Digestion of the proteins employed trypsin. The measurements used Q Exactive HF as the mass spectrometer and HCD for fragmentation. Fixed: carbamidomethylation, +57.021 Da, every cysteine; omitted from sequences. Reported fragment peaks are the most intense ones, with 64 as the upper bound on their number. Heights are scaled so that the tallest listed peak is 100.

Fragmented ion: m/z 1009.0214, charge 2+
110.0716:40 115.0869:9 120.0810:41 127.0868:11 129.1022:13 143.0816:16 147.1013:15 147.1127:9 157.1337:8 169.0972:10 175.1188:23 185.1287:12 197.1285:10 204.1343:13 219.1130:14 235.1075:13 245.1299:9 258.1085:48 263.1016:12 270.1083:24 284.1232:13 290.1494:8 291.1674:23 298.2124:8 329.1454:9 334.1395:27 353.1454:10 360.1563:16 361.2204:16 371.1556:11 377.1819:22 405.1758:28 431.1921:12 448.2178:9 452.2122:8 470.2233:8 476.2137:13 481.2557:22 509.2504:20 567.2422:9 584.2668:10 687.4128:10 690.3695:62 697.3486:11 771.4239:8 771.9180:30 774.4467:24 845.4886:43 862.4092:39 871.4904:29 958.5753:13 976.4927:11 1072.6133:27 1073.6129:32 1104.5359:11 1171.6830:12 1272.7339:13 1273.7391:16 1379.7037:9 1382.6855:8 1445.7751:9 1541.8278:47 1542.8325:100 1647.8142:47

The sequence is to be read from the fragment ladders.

Neutral precursor mass: 2016.028 Da, from m/z 1009.0214 at charge 2+.

The y-ion series, read from the C-terminus, with a start of 19.018 (water plus a proton):
y1 175.1188: +156.1010 = R
y ion 687.4128: +512.2940 = residues left unassigned
y ion 774.4467: +87.0339 = S
y ion 845.4886: +71.0419 = A
y ion 958.5753: +113.0867 = L/I
y ion 1072.6133: +114.0380 = N
y ion 1171.6830: +99.0697 = V
y ion 1272.7339: +101.0509 = T
y ion 1541.8278: +269.0939 = residues left unassigned
Final y -> MH+: 475.21 = residues left unassigned

Starting from a proton (1.007), the b series reads from the N-terminus:
b2 143.0816: +142.0743 = a gap consistent with A + A
b3 258.1085: +115.0269 = D
b4 405.1758: +147.0673 = F
b5 476.2137: +71.0379 = A

Together the steps give [142.0743]DFA[269.0939]TVNLAS[512.2940]R, with each open stretch written as its mass. L is written for L/I.

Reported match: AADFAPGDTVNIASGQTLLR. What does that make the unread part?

142.0743: AA, 142.074 by calculation
269.0939: PGD, 269.101 by calculation
512.2940: GQTLL, 512.296 by calculation
Total: 2016.028 Da calculated, 2016.028 Da from the precursor.

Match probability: 99%
Ion assignments: 115.0869 [a2] | 120.0810 [imm. F] | 143.0816 [b2] | 175.1188 [y1] | 258.1085 [b3] | 270.1083 [internal PGD] | 334.1395 [internal ADF] | 371.1556 [internal PGDT] | 377.1819 [a4] | 405.1758 [b4] | 431.1921 [internal DFAP] | 448.2178 [a5] | 470.2233 [internal PGDTV] | 476.2137 [b5] | 584.2668 [internal PGDTVN] | 687.4128 [y6] | 771.4239 [y15++] | 774.4467 [y7] | 845.4886 [y8] | 958.5753 [y9] | 1072.6133 [y10] | 1073.6129 [y10 13C] | 1171.6830 [y11] | 1272.7339 [y12] | 1273.7391 [y12 13C] | 1541.8278 [y15]